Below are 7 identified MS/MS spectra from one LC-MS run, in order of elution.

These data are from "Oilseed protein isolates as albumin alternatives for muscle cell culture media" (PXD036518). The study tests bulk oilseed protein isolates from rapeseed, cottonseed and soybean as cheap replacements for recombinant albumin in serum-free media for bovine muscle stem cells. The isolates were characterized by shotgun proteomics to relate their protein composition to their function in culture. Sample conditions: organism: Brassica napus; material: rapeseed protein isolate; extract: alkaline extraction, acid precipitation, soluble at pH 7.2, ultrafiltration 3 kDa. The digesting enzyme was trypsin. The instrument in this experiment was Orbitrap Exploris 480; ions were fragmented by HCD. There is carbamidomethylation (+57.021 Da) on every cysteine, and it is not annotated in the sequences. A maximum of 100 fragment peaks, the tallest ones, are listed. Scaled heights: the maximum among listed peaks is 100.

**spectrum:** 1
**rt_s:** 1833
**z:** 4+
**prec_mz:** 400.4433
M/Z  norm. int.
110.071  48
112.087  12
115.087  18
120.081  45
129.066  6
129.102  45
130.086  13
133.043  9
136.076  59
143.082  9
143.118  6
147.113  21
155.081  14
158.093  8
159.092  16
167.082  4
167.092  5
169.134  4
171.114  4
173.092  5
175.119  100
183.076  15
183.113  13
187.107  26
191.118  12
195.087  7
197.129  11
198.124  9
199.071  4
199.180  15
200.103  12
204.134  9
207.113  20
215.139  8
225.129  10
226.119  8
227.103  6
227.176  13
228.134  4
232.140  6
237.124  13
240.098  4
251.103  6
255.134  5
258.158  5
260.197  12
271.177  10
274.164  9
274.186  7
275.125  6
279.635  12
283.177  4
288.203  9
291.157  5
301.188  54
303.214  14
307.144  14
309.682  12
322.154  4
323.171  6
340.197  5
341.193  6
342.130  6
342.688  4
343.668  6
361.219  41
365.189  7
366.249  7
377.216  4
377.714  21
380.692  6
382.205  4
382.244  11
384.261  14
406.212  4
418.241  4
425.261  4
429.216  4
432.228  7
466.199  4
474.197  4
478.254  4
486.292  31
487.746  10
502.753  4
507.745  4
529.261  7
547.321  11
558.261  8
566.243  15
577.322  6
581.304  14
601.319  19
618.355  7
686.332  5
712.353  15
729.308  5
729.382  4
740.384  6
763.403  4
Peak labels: [(147.113, "y1 +K"), (204.134, "y2 +G"), (341.193, "y3 +H"), (478.254, "y4 +H"), (577.322, "y5 +V"), (763.403, "y6 +W"), (382.205, "y6 2+"), (255.134, "y6 3+"), (340.197, "b3 +KNP"), (558.261, "b5 +M[+15.9949]A"), (279.635, "b5 2+"), (129.102, "y1-H2O"), (130.086, "y1-NH3"), (187.107, "y2-NH3"), (226.119, "b2-NH3"), (323.171, "b3-NH3"), (110.071, "Imm-H"), (136.076, "Imm-Y"), (159.092, "Imm-W")]
Candidates, best first:
1) KNPM[+15.9949]ADYWVHHGK | very strong
Chemical formula: C72H103N21O19S | Calculated mass: 1597.7460 Da | Bond coverage: 8 of 12 | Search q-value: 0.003

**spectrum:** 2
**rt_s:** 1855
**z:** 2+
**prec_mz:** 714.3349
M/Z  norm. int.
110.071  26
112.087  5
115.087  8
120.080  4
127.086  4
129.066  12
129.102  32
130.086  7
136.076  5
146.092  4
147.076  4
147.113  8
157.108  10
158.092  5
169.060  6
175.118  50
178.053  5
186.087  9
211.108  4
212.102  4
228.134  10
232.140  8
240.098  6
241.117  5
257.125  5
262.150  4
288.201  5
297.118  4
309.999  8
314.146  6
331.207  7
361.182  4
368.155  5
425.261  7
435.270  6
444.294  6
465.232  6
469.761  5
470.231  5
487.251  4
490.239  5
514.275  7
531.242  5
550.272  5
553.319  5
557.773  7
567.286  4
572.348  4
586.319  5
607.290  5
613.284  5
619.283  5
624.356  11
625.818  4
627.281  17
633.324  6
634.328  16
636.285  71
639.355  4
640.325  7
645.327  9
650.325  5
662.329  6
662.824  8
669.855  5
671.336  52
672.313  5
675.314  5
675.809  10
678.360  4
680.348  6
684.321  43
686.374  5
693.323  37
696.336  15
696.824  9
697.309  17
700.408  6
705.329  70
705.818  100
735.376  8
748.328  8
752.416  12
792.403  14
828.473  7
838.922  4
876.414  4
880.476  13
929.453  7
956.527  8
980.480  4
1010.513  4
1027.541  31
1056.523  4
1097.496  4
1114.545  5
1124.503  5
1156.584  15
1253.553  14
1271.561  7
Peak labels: [(175.118, "y1 +R"), (361.182, "y3 +GE"), (680.348, "y5 +YR"), (1271.561, "y10"), (636.285, "y10 2+"), (490.239, "b4"), (619.283, "b5 +E"), (748.328, "b6 +E"), (1124.503, "b9 +YRG"), (1253.553, "b10 +E"), (627.281, "b10 2+"), (157.108, "y1-H2O"), (158.092, "y1-NH3"), (662.329, "y5-H2O"), (705.329, "precursor-H2O 2+"), (705.818, "precursor-NH3 2+"), (112.087, "Imm-R-NH3"), (120.080, "Imm-F"), (136.076, "Imm-Y")]
Candidates, best first:
1) RGFEEEYRGER | very strong
Chemical formula: C60H90N20O21 | Calculated mass: 1426.6589 Da | Bond coverage: 7 of 10 | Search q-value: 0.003

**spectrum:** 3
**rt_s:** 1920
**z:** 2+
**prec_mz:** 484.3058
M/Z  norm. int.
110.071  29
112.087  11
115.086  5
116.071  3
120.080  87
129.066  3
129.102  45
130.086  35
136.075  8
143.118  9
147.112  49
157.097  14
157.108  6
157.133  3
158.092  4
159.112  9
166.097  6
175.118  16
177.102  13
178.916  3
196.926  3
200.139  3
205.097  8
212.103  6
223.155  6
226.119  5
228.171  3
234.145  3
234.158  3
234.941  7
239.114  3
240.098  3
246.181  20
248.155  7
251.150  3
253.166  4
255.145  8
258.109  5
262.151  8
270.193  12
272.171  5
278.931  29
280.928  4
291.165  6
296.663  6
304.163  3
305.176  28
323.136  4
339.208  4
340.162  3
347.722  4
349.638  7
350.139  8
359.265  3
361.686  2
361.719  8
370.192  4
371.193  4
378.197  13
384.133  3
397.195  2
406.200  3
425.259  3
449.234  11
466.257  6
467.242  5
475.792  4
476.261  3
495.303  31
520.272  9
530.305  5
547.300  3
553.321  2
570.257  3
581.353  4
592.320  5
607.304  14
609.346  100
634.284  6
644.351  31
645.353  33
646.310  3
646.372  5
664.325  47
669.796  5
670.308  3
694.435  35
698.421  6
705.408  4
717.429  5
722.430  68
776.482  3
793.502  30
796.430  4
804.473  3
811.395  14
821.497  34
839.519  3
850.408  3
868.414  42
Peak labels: [(147.112, "y1 +K"), (246.181, "y2 +V"), (359.265, "y3 +L"), (698.421, "y6 +PQN"), (270.193, "b2 +RL"), (495.303, "b4 +PQ"), (248.155, "b4 2+"), (609.346, "b5 +N"), (305.176, "b5 2+"), (722.430, "b6 +L"), (361.719, "b6 2+"), (821.497, "b7 +V"), (129.102, "y1-H2O"), (130.086, "y1-NH3"), (228.171, "y2-H2O"), (253.166, "b2-NH3"), (592.320, "b5-NH3"), (296.663, "b5-NH3 2+"), (705.408, "b6-NH3"), (804.473, "b7-NH3"), (581.353, "a5"), (694.435, "a6"), (793.502, "a7"), (475.792, "precursor-NH3 2+"), (340.162, "internal-PQN"), (112.087, "Imm-R-NH3")]
Candidates, best first:
1) RLPQNLVK | very strong
Chemical formula: C43H78N14O11 | Calculated mass: 966.5974 Da | Bond coverage: 5 of 7 | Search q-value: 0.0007

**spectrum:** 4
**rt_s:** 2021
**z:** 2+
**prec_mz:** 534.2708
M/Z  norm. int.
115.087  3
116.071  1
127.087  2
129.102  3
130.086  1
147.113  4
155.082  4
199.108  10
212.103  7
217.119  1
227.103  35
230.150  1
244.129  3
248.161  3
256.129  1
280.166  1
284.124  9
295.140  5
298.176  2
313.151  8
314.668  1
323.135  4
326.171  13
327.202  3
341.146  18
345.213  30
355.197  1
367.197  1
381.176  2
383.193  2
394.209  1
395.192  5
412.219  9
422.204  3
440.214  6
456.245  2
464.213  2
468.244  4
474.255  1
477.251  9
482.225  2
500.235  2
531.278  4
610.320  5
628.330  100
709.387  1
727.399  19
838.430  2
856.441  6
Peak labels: [(147.113, "y1 +K"), (248.161, "y2 +T"), (345.213, "y3 +P"), (474.255, "y4 +E"), (531.278, "y5 +G"), (628.330, "y6 +P"), (314.668, "y6 2+"), (727.399, "y7 +V"), (856.441, "y8 +E"), (477.251, "y9 2+ +P"), (212.103, "b3 +GGP"), (341.146, "b4 +E"), (440.214, "b5 +V"), (129.102, "y1-H2O"), (130.086, "y1-NH3"), (230.150, "y2-H2O"), (327.202, "y3-H2O"), (456.245, "y4-H2O"), (610.320, "y6-H2O"), (709.387, "y7-H2O"), (355.197, "y7-H2O 2+"), (838.430, "y8-H2O"), (468.244, "y9-H2O 2+"), (323.135, "b4-H2O"), (422.204, "b5-H2O"), (313.151, "a4"), (412.219, "a5"), (127.087, "internal-GP-CO"), (155.082, "internal-GP"), (199.108, "internal-PT"), (227.103, "internal-PE"), (284.124, "internal-GPE"), (326.171, "internal-PEV"), (381.176, "internal-PGEP"), (383.193, "internal-GPEV"), (482.225, "internal-PGEPT")]
Candidates, best first:
1) GGPEVPGEPTK | very strong
Chemical formula: C46H74N12O17 | Calculated mass: 1066.5295 Da | Bond coverage: 9 of 10 | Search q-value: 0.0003 | Protein match: BnaA10g03690D protein (BnaA10g03690D, A0A078IAU6) | Organism: Brassica napus

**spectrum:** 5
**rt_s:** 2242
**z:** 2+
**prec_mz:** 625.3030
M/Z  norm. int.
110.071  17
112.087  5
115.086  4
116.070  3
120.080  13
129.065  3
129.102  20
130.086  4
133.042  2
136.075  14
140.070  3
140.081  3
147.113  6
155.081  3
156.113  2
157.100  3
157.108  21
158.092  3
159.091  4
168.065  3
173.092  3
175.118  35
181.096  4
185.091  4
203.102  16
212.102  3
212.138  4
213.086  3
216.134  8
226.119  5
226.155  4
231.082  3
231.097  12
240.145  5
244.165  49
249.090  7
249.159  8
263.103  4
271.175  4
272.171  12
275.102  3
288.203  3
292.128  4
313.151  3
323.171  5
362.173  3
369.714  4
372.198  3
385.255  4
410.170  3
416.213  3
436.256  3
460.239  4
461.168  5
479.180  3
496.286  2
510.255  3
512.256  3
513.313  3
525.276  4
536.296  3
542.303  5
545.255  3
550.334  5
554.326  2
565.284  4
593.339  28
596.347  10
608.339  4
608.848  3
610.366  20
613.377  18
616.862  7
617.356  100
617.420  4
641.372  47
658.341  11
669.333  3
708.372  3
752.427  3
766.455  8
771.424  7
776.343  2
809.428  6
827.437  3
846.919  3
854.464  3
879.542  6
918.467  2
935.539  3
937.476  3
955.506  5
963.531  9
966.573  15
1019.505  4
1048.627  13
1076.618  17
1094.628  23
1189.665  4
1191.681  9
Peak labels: [(147.113, "y1 +K"), (244.165, "y2 +P"), (416.213, "y4 +GD"), (545.255, "y5 +E"), (658.341, "y6 +L"), (771.424, "y7 +I"), (918.467, "y8 +M[+15.9949]"), (1019.505, "y9 +T"), (510.255, "y9 2+"), (231.097, "b2 +TE"), (479.180, "b4 +TM[+15.9949]"), (129.102, "y1-H2O"), (130.086, "y1-NH3"), (226.155, "y2-H2O"), (854.464, "y8-CH4SO"), (955.506, "y9-CH4SO"), (213.086, "b2-H2O"), (461.168, "b4-H2O"), (203.102, "a2")]
Candidates, best first:
1) TETM[+15.9949]ILEGDPK | very strong
Chemical formula: C52H88N12O21S | Calculated mass: 1248.5908 Da | Bond coverage: 8 of 10 | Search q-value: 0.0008

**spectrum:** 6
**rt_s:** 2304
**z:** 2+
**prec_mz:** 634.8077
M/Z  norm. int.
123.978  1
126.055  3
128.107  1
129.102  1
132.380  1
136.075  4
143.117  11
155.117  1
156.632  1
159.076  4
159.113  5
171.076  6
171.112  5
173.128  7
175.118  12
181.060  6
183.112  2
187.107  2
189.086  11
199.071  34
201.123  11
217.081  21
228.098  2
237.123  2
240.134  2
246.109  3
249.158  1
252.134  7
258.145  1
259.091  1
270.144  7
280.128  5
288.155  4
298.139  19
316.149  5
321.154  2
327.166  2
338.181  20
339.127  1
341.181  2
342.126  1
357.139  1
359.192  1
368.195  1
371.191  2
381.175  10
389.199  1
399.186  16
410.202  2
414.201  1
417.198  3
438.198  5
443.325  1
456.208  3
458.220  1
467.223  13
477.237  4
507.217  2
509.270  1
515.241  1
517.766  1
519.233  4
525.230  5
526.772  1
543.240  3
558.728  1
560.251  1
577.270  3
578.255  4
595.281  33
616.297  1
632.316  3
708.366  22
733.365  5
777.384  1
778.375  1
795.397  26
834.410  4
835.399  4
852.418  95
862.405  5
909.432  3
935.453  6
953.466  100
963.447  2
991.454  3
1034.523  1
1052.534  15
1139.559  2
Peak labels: [(175.118, "y1 +R"), (338.181, "y2 +Y"), (467.223, "y3 +E"), (595.281, "y4 +Q"), (708.366, "y5 +I"), (795.397, "y6 +S"), (852.418, "y7 +G"), (953.466, "y8 +T"), (477.237, "y8 2+"), (1052.534, "y9 +V"), (526.772, "y9 2+"), (1139.559, "y10 +S"), (217.081, "b2 +ES"), (316.149, "b3 +V"), (417.198, "b4 +T"), (321.154, "y2-NH3"), (577.270, "y4-H2O"), (578.255, "y4-NH3"), (777.384, "y6-H2O"), (778.375, "y6-NH3"), (389.199, "y6-H2O 2+"), (834.410, "y7-H2O"), (835.399, "y7-NH3"), (935.453, "y8-H2O"), (1034.523, "y9-H2O"), (517.766, "y9-H2O 2+"), (199.071, "b2-H2O"), (298.139, "b3-H2O"), (399.186, "b4-H2O"), (456.208, "b5-H2O"), (543.240, "b6-H2O"), (189.086, "a2"), (288.155, "a3"), (159.076, "internal-TG"), (159.113, "internal-SV-CO"), (173.128, "internal-VT-CO"), (183.112, "internal-VT-H2O"), (187.107, "internal-SV"), (201.123, "internal-VT"), (228.098, "internal-TGS-H2O"), (240.134, "internal-VTG-H2O"), (246.109, "internal-TGS"), (258.145, "internal-VTG"), (359.192, "internal-TGSI"), (371.191, "internal-IQE"), (458.220, "internal-SIQE"), (136.075, "Imm-Y")]
Candidates, best first:
1) ESVTGSIQEYR | very strong
Chemical formula: C53H85N15O21 | Calculated mass: 1267.6044 Da | Bond coverage: 10 of 10 | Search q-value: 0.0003 | Protein match: (rape) hypothetical protein (DARMORV10_C08P41490.1, A0A816UXK2) | Organism: Brassica napus

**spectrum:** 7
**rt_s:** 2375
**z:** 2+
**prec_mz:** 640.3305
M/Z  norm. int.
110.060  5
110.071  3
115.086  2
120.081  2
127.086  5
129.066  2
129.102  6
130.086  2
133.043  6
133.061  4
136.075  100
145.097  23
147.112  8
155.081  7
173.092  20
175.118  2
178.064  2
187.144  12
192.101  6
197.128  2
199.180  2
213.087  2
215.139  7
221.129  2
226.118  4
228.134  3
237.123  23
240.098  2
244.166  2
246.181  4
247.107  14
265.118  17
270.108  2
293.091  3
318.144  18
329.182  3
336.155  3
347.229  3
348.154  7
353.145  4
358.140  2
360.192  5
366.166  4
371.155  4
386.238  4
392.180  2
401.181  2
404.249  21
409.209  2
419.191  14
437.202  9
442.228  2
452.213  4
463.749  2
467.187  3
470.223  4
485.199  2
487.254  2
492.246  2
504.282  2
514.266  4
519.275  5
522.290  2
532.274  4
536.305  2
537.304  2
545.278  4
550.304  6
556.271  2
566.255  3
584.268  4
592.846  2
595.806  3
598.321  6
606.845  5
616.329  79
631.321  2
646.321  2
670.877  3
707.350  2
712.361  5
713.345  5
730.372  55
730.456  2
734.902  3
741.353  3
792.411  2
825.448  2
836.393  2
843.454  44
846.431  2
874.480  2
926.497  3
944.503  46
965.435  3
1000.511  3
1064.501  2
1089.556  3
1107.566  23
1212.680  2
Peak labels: [(147.112, "y1 +K"), (246.181, "y2 +V"), (347.229, "y3 +T"), (404.249, "y4 +G"), (519.275, "y5 +D"), (616.329, "y6 +P"), (730.372, "y7 +N"), (843.454, "y8 +L"), (944.503, "y9 +T"), (1107.566, "y10 +Y"), (173.092, "b2 +AT"), (336.155, "b3 +Y"), (437.202, "b4 +T"), (129.102, "y1-H2O"), (130.086, "y1-NH3"), (386.238, "y4-H2O"), (598.321, "y6-H2O"), (712.361, "y7-H2O"), (713.345, "y7-NH3"), (825.448, "y8-H2O"), (926.497, "y9-H2O"), (463.749, "y9-H2O 2+"), (1089.556, "y10-H2O"), (545.278, "y10-H2O 2+"), (595.806, "y11-H2O 2+"), (155.081, "b2-H2O"), (318.144, "b3-H2O"), (419.191, "b4-H2O"), (532.274, "b5-H2O"), (646.321, "b6-H2O"), (145.097, "a2"), (409.209, "a4"), (631.321, "precursor-H2O 2+"), (187.144, "internal-TL-CO"), (197.128, "internal-TL-H2O"), (213.087, "internal-PD"), (215.139, "internal-TL"), (228.134, "internal-LN"), (237.123, "internal-TY-CO"), (247.107, "internal-TY-H2O"), (265.118, "internal-TY"), (270.108, "internal-PDG"), (329.182, "internal-TLN"), (348.154, "internal-TYT-H2O"), (366.166, "internal-TYT"), (371.155, "internal-PDGT"), (470.223, "internal-PDGTV"), (492.246, "internal-YTLN"), (136.075, "Imm-Y")]
Candidates, best first:
1) ATYTLNPDGTVK | very strong
Chemical formula: C56H90N14O20 | Calculated mass: 1278.6456 Da | Bond coverage: 10 of 11 | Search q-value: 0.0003